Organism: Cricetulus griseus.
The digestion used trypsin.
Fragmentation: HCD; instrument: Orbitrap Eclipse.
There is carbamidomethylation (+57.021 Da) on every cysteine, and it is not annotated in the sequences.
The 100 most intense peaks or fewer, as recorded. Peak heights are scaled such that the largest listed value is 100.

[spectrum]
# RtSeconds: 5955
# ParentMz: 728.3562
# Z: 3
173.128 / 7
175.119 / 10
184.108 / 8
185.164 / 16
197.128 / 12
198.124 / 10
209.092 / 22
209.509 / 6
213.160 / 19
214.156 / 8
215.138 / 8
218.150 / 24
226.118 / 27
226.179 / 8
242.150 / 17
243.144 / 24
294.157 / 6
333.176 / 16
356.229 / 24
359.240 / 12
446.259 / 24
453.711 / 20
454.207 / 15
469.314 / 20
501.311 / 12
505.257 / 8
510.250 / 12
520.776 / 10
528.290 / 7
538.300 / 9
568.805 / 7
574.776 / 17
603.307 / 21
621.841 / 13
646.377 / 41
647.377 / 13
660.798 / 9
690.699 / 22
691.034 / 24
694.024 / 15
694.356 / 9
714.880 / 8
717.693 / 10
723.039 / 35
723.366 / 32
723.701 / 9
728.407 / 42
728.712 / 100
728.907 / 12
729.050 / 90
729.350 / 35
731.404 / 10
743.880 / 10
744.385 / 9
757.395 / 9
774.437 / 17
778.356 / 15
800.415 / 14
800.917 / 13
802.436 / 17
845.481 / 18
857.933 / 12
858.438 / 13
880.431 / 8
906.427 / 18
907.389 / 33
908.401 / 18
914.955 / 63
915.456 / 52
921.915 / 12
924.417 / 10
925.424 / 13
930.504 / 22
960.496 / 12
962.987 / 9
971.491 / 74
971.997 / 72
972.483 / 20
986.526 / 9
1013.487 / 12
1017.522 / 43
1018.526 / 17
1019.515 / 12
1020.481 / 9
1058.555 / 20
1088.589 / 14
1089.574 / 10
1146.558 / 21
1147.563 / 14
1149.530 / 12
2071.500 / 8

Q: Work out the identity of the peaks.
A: y2 at 218.150 | y3 at 333.176 | y4 at 446.259 | y6 at 646.377 | y7 at 774.437 | y8 at 845.481 | y9 at 960.496 | y10 at 1017.522 | y11 at 1146.558 | y17 2+ at 921.915 | b2 at 242.150 | b8 at 924.417 | y7-NH3 at 757.395 | b7-NH3 at 778.356 | b8-H2O at 906.427 | b8-NH3 at 907.389 | b8-H2O 2+ at 453.711 | b9-H2O at 1019.515 | b9-NH3 at 1020.481 | b9-H2O 2+ at 510.250 | b10-NH3 at 1149.530 | b10-H2O 2+ at 574.776 | b12-H2O 2+ at 660.798 | a2 at 214.156 | internal VGH at 294.157 | y6 isotope at 647.377 | y10 isotope at 1018.526 | y11 isotope at 1147.563

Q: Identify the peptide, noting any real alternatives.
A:
1) QLVGHMEELEGDAQSILDAK (confidence 99%)
Likely also present: NKLNDLEDALQQAKEDLAR, 3+, precursor 728.71. Ions: y1 at 175.119 | b2 at 243.144 | b3 at 356.229 | y3 at 359.240 | y5 at 603.307 | y6 at 731.404 | y7 at 802.436 | y8 at 930.504 | b9 at 1013.487 | y9 at 1058.555